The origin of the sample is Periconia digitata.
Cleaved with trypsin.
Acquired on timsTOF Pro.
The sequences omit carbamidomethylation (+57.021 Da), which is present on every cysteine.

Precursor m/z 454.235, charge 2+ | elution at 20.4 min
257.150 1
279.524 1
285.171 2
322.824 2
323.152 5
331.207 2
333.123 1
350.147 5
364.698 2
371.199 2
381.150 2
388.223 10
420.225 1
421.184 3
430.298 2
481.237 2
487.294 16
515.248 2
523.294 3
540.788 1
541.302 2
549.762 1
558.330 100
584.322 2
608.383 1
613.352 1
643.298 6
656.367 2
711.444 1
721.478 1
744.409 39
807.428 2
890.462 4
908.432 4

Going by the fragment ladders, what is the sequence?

Precursor (2+) at m/z 454.235: neutral mass 906.455 Da.

y series | from C-terminus | start H2O + H+ (19.018):
y 331.207: +312.189 = a gap consistent with R + R
y 388.223: +57.016 = G
y 487.294: +99.071 = V
y 558.330: +71.036 = A
y 744.409: +186.079 = W
Interval from the last y ion to the full peptide (MH+): 163.05 = Y

We read the b series from the N-terminus, starting from a proton (1.007):
b2 350.147: +349.140 = possibly W + Y
b3 421.184: +71.037 = A

That gives YWAVG(312.189 Da); these steps do not settle the rest.

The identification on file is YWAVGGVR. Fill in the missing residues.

The gap of 312.189 is GVR, calculated 312.191.
Peptide mass: 906.471 Da (calculated).

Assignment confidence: 0.99
Peak assignments: 331.207 -> y3 | 350.147 -> b2 | 371.199 -> y4-NH3 | 388.223 -> y4 | 421.184 -> b3 | 487.294 -> y5 | 541.302 -> y6-NH3 | 558.330 -> y6 | 744.409 -> y7